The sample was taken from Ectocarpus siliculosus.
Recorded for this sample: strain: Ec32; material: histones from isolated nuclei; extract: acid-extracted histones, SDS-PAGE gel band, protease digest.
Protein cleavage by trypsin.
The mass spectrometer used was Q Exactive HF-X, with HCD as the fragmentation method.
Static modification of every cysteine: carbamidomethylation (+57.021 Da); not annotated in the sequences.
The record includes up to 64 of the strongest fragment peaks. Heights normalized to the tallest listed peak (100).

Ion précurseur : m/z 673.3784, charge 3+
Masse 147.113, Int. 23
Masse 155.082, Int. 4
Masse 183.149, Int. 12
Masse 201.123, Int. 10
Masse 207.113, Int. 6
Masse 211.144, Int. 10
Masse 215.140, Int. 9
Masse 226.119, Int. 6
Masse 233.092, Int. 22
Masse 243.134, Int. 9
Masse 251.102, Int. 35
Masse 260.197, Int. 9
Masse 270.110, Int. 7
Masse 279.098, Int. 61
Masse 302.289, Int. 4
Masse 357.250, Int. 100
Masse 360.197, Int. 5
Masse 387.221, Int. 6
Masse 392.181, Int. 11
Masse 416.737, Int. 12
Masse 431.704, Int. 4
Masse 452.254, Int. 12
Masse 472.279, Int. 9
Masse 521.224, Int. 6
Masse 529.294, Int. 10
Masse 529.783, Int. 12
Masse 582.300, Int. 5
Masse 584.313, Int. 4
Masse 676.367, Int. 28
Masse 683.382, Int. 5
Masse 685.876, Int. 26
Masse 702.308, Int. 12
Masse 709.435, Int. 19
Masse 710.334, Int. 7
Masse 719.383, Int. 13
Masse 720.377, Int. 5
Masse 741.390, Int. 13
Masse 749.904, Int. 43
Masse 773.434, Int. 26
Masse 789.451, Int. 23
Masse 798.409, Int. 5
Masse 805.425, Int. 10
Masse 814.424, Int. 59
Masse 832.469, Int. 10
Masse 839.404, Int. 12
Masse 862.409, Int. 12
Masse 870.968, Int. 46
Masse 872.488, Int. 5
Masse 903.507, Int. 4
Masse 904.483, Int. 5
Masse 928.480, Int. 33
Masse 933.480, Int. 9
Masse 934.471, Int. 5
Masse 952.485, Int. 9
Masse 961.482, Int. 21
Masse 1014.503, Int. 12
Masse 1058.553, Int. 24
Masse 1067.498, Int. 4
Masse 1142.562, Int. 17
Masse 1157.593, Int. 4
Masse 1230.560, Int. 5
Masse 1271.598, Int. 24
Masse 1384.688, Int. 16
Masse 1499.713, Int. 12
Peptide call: RYAVASALAATAVPALVM(ox)AR, probability 90%
Formula: C89H152N26O25S
Mass error: -0.4 ppm
Backbone bonds with an ion: 5 of 19
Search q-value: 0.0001
From protein: Large ribosomal subunit protein uL4 C-terminal domain-containing protein (Esi_0454_0002, D7G1N6)
Location: 119-138
Species: Ectocarpus siliculosus
Order not fixed by the main ion series: R1-A7, A10-T11, A12-V13, P14-R20
Fragment matches:
- b7++, 360.20
- y7++, 387.22
- b8++, 416.74
- b9++, 452.25
- y9++, 472.28
- b11-H2O++, 529.29
- b11-NH3++, 529.78
- y7-CH4SO+, 709.44
- b7+, 719.38
- y7+, 773.43
- b8+, 832.47
- b9+, 903.51
- b11-NH3+, 1058.55
Probable second peptide in the scan: YDIEQGRVPGDIGFDPLK [z=3] - y1+ 147.11, y2+ 260.20, b2+ 279.10, y3+ 357.25, b3+ 392.18, b4+ 521.22, y6+ 676.37, y7+ 789.45, b7+ 862.41, y8+ 904.48